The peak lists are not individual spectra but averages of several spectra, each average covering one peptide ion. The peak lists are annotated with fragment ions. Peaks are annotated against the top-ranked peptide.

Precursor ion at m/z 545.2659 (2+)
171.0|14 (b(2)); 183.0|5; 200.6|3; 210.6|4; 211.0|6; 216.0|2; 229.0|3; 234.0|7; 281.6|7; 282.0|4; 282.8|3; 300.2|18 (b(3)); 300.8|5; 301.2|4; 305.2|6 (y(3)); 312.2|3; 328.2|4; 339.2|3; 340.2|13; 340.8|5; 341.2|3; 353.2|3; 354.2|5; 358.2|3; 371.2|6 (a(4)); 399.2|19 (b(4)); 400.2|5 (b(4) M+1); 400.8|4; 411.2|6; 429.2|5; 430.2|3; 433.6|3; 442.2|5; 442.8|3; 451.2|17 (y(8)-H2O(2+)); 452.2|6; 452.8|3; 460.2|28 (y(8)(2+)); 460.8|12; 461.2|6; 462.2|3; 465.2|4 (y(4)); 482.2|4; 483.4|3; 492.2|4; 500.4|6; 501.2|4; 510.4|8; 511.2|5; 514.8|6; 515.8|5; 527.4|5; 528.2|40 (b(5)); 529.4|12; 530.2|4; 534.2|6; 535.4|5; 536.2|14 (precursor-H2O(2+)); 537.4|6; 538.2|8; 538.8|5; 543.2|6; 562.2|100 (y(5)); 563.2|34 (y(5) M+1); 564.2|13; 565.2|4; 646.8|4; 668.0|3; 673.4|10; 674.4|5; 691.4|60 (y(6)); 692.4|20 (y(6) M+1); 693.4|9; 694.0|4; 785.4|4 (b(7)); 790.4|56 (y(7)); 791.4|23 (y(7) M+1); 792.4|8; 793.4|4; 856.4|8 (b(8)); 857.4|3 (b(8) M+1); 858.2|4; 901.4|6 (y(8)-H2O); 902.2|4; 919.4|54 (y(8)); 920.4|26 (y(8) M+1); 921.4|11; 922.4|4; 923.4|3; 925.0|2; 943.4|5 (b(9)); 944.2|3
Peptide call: AVEVEPC[Carbamidomethyl]ASK (confident, 99%)
Formula: C45H76N12O17S
Theoretical neutral mass: 1088.5172 Da

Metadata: organism=Danio rerio. Peptides were fragmented with CID. The fragment scans are low resolution (about ±0.5 m/z).